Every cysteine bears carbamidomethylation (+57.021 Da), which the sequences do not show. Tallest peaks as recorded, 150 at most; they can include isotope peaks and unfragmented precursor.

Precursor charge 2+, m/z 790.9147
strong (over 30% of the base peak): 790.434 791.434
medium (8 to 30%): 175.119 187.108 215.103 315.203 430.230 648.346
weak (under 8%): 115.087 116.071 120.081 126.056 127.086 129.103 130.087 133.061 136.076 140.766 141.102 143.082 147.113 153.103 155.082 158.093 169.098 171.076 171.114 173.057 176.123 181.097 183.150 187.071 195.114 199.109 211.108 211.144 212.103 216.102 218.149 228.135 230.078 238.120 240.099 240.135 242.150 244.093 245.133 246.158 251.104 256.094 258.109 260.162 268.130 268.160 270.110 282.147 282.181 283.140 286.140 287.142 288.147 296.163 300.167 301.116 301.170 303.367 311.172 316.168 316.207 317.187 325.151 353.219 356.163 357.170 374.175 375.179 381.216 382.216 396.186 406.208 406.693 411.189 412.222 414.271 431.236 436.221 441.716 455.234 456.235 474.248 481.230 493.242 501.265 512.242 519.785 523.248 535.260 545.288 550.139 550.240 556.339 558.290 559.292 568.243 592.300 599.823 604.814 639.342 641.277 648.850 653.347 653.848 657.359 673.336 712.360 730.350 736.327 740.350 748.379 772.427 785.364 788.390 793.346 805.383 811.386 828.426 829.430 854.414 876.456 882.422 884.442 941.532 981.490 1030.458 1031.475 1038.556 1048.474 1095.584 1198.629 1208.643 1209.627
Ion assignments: [(147.113, "y1+"), (218.149, "y2+"), (315.203, "y3+"), (414.271, "y4+"), (1198.629, "y12+"), (599.823, "y12++"), (648.346, "y13++"), (215.103, "b2+"), (286.140, "b3+"), (129.103, "y1-H2O+"), (130.087, "y1-NH3+"), (639.342, "y13-H2O++"), (268.130, "b3-H2O+"), (187.108, "a2+"), (242.150, "int. VAA"), (282.147, "int. PPS"), (411.189, "int. PPSE"), (641.277, "int. PPSETE"), (316.207, "y3+ M+1"), (648.850, "y13++ M+1")]
Putative IDs: {"DVAPPSETEVAAVPAK": "probable, 90%"}
Elemental formula: C69H113N17O25
Calculated monoisotopic mass: 1579.8094 Da
Intensity explained: 19%
Cleavages seen: 7 of 15
Species: Felis catus
Observed mass: 1579.815 Da
Order not fixed by the main ion series: D1-V2, P5-A12

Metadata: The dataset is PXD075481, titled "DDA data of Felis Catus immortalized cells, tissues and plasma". In terms of species, the sample is from Felis catus. Proteolysis was carried out with trypsin. Instrument used: Q Exactive HF. Fragmentation used: HCD.